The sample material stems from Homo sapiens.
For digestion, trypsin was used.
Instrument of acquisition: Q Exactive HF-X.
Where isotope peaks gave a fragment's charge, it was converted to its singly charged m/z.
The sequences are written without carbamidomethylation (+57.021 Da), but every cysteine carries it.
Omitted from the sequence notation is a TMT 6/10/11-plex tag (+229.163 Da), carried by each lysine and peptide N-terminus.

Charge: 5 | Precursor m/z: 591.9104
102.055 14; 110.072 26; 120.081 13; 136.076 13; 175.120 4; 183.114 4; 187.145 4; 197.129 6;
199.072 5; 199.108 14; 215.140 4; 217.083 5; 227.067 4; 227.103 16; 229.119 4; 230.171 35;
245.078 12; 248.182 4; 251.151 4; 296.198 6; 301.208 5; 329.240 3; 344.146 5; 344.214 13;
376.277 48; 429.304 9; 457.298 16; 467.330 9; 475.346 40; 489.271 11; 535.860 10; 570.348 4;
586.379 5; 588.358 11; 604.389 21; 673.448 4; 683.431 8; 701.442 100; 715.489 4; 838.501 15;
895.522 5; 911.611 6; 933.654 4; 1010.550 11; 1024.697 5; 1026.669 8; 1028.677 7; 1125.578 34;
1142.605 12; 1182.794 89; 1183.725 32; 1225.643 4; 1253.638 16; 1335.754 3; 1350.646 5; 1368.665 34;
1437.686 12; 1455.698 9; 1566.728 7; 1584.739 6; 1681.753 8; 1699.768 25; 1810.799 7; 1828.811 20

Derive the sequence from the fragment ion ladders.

Taking the precursor at m/z 591.9104 with its charge of 5+, we get a neutral mass of 2954.516 Da.

Take water plus a proton (19.018) as the start and read the y series from the C-terminus:
y1 376.277: +357.259 = K(+229.16)
y2 475.346: +99.069 = V
y3 604.389: +129.043 = E
Last y ion to whole peptide (MH+): 2351.13 = a stretch that the mass alone does not identify

Beginning at a proton (1.007), read the b ions from the N-terminus:
b1 301.208: +300.201 = A with the terminal +229.16
b? 588.358: +287.150 = possibly M + R (order not shown)
b? 701.442: +113.084 = L/I
b? 838.501: +137.059 = H
b? 895.522: +57.021 = G
b? 1010.550: +115.028 = D
b? 1125.578: +115.028 = D
b? 1253.638: +128.060 = Q
b? 1368.665: +115.027 = D
b? 1455.698: +87.033 = S
b? 1584.739: +129.041 = E
b? 1699.768: +115.029 = D
b? 1828.811: +129.043 = E

Between the cleavages of b 1828.811 and y 604.389, by the precursor mass: 523.33 = a stretch that the mass alone does not identify

Partial sequence: A[gap 287.150]LHGDDQDSEDE[gap 523.33]EVK. L is written for L/I.

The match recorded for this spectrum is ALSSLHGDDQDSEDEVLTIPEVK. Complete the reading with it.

Gap 287.150 -> LSS (287.148)
Gap 523.33 -> VLTIP (523.337)
The peptide's calculated mass is 2954.513 Da.

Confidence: confident, 99%
Fragment assignments: 102.06 immonium E; 110.07 immonium H; 187.15 int. LT-CO; 197.13 int. LT-H2O; 199.07 int. SE-H2O; 199.11 int. PE-CO; 215.14 int. LT; 217.08 int. SE; 227.07 int. ED-H2O; 227.10 int. PE; 229.12 int. EV; 230.17 whole tag; 245.08 int. ED; 251.15 int. LH; 301.21 b1; 344.15 int. DEV; 376.28 y1; 475.35 y2; 570.35 b4-H2O; 586.38 y3-H2O; 588.36 b4; 604.39 y3; 673.45 a5; 683.43 b5-H2O; 701.44 b5; 838.50 b6; 895.52 b7; 1010.55 b8; 1125.58 b9; 1225.64 a10; 1253.64 b10; 1350.65 b11-H2O; 1368.67 b11; 1437.69 b12-H2O; 1455.70 b12; 1566.73 b13-H2O; 1584.74 b13; 1681.75 b14-H2O; 1699.77 b14; 1810.80 b15-H2O; 1828.81 b15